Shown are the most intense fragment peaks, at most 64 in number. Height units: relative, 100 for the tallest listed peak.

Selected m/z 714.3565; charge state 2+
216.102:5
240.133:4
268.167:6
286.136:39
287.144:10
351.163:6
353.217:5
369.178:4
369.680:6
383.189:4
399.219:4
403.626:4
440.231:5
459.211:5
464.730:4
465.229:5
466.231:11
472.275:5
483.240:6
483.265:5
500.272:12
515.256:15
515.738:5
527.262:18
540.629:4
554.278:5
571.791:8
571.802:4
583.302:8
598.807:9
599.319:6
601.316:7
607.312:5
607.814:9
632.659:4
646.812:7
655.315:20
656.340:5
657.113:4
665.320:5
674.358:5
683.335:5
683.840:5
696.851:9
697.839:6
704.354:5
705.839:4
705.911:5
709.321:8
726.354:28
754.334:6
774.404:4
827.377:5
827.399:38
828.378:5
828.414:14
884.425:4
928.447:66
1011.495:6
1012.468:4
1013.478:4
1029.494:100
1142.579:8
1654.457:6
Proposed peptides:
1) VDAITTTAQSHQR | high
Elemental formula: C58H98N20O22
Calculated monoisotopic mass: 1426.7165 Da
Matched intensity: 66%
Bonds covered: 9 of 12
Cleavage: one end was not made by the enzyme
Annotated peaks:
216.102:5 ?
240.133:4 ?
268.167:6 ?
286.136:39 b3
287.144:10 ?
351.163:6 ?
353.217:5 ?
369.178:4 ?
369.680:6 ?
383.189:4 ?
399.219:4 b4
403.626:4 ?
440.231:5 y3
459.211:5 ?
464.730:4 y8^2+
465.229:5 y8^2+ isotope
466.231:11 ?
472.275:5 a5
483.240:6 ?
483.265:5 ?
500.272:12 b5
515.256:15 y9^2+
515.738:5 ?
527.262:18 y4
540.629:4 ?
554.278:5 b11-H2O^2+
571.791:8 ?
571.802:4 y10^2+
583.302:8 b6-H2O
598.807:9 y11-NH3^2+
599.319:6 ?
601.316:7 b6
607.312:5 y11^2+
607.814:9 ?
632.659:4 ?
646.812:7 ?
655.315:20 y5
656.340:5 ?
657.113:4 ?
665.320:5 ?
674.358:5 ?
683.335:5 ?
683.840:5 ?
696.851:9 ?
697.839:6 ?
704.354:5 ?
705.839:4 precursor-NH3^2+
705.911:5 ?
709.321:8 y6-NH3
726.354:28 y6
754.334:6 ?
774.404:4 ?
827.377:5 ?
827.399:38 y7
828.378:5 ?
828.414:14 ?
884.425:4 b9-NH3
928.447:66 y8
1011.495:6 y9-H2O
1012.468:4 y9-NH3
1013.478:4 y9-NH3 isotope
1029.494:100 y9
1142.579:8 y10
1654.457:6 ?

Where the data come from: Experimental condition: organism: Macaca fascicularis; material: sperm. Protein cleavage by trypsin. The data come from timsTOF Pro.